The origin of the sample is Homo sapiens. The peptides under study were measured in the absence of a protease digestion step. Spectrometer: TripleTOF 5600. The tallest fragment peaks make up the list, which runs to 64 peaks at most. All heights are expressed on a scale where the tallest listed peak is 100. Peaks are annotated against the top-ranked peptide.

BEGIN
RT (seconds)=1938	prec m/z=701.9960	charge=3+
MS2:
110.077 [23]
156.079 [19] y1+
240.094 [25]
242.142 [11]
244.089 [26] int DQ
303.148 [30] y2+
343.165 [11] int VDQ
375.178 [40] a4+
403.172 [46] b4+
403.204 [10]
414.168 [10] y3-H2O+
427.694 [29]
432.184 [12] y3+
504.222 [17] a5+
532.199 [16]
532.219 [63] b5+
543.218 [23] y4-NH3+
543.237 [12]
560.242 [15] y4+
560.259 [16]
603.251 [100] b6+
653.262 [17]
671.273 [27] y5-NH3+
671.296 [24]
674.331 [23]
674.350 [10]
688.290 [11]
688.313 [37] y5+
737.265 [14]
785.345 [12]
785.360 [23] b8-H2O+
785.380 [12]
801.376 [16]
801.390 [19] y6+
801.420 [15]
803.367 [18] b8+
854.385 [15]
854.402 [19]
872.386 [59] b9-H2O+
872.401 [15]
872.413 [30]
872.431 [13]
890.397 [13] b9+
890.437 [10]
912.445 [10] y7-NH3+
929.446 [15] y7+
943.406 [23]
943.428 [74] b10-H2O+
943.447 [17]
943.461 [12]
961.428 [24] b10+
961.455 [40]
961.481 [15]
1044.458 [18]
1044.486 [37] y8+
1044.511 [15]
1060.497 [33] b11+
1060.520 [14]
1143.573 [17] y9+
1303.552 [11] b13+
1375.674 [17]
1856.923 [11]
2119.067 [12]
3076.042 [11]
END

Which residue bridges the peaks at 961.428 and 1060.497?
The match is valine (V): gap 99.069, residue mass 99.068.

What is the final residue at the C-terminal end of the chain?
Histidine, i.e. H.

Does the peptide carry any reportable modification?
Yes (cyclisation to pyroglutamate on the N-terminus).

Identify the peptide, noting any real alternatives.
[Gln->pyro-Glu]-QPGHEAVTSAVDQLQQEFH
Estimated confidence: secure, 99%

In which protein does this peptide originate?
CD151 antigen (CD151, P48509), residues 136 to 154.

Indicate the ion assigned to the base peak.
The peak at m/z 603.251 comes from b6+, that is, the first 6 residues (QPGHEA), charge 1+.

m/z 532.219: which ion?
m/z 532.219 = b5+; the first 5 residues (QPGHE), charge 1+.